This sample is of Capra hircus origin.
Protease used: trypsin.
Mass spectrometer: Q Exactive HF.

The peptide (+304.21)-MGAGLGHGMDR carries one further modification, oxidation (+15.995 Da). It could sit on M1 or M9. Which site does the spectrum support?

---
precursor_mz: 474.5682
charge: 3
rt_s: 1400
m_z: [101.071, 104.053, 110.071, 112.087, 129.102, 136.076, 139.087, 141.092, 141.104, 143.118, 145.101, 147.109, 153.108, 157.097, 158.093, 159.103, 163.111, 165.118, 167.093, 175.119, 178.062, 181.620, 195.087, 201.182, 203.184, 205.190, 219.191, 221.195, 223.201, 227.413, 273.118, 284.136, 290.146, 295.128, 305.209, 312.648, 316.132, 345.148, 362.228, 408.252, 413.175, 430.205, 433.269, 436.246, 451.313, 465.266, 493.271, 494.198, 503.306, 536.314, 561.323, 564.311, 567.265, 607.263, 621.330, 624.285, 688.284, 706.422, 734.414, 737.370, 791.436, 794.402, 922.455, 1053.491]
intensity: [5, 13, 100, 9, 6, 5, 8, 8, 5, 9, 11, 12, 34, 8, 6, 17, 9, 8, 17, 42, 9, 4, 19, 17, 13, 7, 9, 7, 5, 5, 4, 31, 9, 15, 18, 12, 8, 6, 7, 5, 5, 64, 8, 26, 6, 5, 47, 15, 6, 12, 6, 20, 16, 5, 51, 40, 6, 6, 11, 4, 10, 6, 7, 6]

b1 at 436.246, b2 at 493.271 and b4 at 621.330: consistent with M9, not with M1. Site: M9. Peptide: (+304.21)-MGAGLGHGM(+15.99)DR.

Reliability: confident
Labelled peaks: 175.119 = y1, 290.146 = y2, 494.198 = y4, 316.132 = y5^2, 688.284 = y6, 436.246 = b1, 493.271 = b2, 564.311 = b3, 621.330 = b4, 734.414 = b5, 791.436 = b6, 624.285 = b10^2, 158.093 = y1-17, 273.118 = y2-17, 430.205 = y4-64, 567.265 = y5-64, 284.136 = y5-64^2, 737.370 = y7-64, 408.252 = a1, 536.314 = a3, 706.422 = a5, 167.093 = GH-28 internal, 195.087 = GH internal, 104.053 = imm. M, 110.071 = imm. H, 112.087 = imm. R-17, 305.209 = cleaved tag